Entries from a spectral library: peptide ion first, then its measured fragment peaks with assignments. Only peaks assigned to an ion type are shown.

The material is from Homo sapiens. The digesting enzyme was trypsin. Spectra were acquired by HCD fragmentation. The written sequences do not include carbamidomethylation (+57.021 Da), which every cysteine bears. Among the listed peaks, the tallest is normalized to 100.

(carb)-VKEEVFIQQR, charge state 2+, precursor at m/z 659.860
101.072 ... 6% imm. Q
115.087 ... 20% a1
120.081 ... 9% imm. F
143.081 ... 5% b1
158.092 ... 6% y1-NH3
175.119 ... 34% y1
240.134 ... 20% int(KE-H2O)
254.150 ... 16% b2-NH3
258.145 ... 6% int(KE)
259.092 ... 7% int(EE)
271.176 ... 8% b2
303.177 ... 11% y2
358.163 ... 6% int(EEV)
369.178 ... 5% int(KEE-H2O)
382.208 ... 11% b3-H2O
387.188 ... 5% int(KEE)
400.219 ... 6% b3
414.208 ... 9% y3-NH3
431.236 ... 23% y3
486.255 ... 11% int(KEEV)
544.320 ... 27% y4
580.312 ... 6% y9-NH3²⁺
588.822 ... 29% y9²⁺
691.388 ... 74% y5
790.458 ... 52% y6
901.491 ... 6% y7-H2O
919.498 ... 67% y7
1030.535 ... 10% y8-H2O
1031.521 ... 7% y8-NH3
1048.541 ... 100% y8
1176.634 ... 6% y9
P(correct): 99%